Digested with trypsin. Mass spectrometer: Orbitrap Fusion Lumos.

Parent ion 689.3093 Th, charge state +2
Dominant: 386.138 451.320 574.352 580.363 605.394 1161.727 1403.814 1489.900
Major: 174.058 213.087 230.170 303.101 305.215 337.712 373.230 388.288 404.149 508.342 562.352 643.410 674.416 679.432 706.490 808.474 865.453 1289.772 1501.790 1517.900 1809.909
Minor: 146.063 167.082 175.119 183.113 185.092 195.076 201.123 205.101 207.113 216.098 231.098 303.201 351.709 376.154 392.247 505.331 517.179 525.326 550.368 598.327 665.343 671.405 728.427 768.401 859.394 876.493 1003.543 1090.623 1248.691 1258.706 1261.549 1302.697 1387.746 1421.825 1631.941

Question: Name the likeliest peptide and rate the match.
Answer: [Acetyl]-METMAS[Phospho]PGK[TMTpro]
Confidence: high

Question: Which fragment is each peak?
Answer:
146.063: a1
174.058: b1
303.101: b2
305.215: cleaved tag
337.712: y4-H3PO4++
373.230: y5-H3PO4++
376.154: a3
386.138: b3-H2O
404.149: b3
451.320: y1
508.342: y2
517.179: b4-H2O
605.394: y3
674.416: y4-H3PO4
876.493: y6-H3PO4

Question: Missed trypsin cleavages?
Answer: None.

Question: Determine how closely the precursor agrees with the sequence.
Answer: Theoretical m/z = 689.3094, thus error = -0.1 ppm.

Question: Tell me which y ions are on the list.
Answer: y1, y2 and y3.